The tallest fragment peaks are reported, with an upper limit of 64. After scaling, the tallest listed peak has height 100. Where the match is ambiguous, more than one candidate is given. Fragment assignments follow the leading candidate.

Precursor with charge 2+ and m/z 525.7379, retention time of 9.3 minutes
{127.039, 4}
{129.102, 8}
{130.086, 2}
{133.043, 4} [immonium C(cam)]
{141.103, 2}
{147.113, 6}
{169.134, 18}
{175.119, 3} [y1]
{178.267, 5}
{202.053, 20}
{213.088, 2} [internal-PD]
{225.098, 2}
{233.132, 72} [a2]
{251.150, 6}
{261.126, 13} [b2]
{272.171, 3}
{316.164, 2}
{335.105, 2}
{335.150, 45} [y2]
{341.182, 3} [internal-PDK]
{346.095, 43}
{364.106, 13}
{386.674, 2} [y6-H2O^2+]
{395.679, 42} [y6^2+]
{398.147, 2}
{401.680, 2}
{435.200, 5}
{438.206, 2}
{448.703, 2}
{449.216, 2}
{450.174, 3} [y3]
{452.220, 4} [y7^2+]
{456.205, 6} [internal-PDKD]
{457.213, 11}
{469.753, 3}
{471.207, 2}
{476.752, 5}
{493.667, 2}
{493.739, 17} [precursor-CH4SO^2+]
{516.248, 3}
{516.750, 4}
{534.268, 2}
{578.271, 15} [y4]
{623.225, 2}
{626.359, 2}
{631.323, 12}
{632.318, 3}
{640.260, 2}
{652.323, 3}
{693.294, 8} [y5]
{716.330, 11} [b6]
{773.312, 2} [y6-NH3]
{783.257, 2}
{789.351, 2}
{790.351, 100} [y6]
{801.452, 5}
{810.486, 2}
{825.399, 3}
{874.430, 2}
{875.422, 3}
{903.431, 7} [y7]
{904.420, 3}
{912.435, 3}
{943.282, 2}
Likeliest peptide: M[+15.9949]LPDKDC[+57.0215]R
Match confidence: 99%
Modified residues: oxidation on M1 and carbamidomethylation on C7
Calculated monoisotopic mass: 1049.4634 Da
Precursor error: -2.0 ppm
Matched intensity: 61%
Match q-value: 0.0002
Protein's organism: Mus musculus
Measured neutral mass: 1049.461 Da
Residues whose order the peaks leave open: none

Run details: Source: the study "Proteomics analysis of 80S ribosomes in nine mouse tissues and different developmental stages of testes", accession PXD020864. The sample comes from Mus musculus. Digestion of the proteins employed trypsin. The instrument in this experiment was Orbitrap Fusion Lumos; ions were fragmented by HCD.